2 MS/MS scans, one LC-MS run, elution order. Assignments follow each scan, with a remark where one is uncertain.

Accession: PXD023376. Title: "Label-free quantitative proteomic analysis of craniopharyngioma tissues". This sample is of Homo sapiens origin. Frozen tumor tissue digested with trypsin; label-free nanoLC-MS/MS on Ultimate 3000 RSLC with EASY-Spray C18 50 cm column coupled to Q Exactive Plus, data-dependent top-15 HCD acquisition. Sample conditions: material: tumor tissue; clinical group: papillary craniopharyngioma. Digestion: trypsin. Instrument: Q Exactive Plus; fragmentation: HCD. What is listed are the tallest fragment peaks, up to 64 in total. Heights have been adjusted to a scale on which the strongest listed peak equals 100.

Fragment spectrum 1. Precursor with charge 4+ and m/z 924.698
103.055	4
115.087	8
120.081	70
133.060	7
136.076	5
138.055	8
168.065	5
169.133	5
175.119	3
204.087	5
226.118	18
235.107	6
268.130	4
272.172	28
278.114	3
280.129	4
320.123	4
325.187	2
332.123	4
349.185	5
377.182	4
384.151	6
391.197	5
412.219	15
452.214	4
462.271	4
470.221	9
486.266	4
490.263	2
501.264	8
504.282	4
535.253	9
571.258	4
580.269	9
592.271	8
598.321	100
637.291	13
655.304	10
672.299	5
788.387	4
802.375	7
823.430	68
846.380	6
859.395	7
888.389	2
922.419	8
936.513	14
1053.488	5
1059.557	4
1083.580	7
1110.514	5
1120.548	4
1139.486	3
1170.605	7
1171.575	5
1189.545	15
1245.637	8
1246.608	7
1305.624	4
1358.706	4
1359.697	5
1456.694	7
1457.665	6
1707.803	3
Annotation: 501.264 y4, 598.321 y5, 823.430 y7, 412.219 y7(2+), 936.513 y8, 1083.580 y9, 1170.605 y10, 1120.548 y21(2+), 655.304 b8, 922.419 b11, 1189.545 b14, 1456.694 b17, 1707.803 b20, 384.151 b5-H2O, 580.269 b7-H2O, 637.291 b8-H2O, 226.118 internal PQ, 235.107 internal FS, 268.130 internal GPP(ox), 320.123 internal GFD, 325.187 internal AGPV, 349.185 internal PPGP, 452.214 internal PPQE, 535.253 internal PP(ox)GPP(ox)G, 120.081 Imm-F
Best match: TGDAGPVGPP(ox)GPP(ox)GPP(ox)GPPGPPSAGFDFSFLPQPPQEK, unlikely

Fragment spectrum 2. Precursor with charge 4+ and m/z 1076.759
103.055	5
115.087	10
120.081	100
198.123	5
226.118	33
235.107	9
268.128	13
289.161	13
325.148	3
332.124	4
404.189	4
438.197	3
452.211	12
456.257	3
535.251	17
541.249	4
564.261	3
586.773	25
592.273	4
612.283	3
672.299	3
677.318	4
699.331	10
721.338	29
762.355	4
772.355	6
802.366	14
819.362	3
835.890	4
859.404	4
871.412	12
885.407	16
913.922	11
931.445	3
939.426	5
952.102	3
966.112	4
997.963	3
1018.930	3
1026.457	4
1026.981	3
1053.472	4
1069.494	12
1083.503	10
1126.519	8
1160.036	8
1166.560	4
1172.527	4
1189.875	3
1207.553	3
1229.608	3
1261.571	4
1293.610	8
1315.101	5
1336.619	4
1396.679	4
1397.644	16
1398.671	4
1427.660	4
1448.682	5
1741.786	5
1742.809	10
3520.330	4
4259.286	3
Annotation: 535.251 y4, 268.128 y4(2+), 325.148 y5(2+), 762.355 y12(2+), 997.963 y16(2+), 1741.786 b17, 1160.036 y19-NH3(2+), 1742.809 y31-NH3(2+), 541.249 b5-NH3, 672.299 b6-NH3
Best match: QQTLSMLQDGAAPTP(ox)GEEPPLMQEITAMQDRC(cam)LNMQEK with an M+1 precursor, possible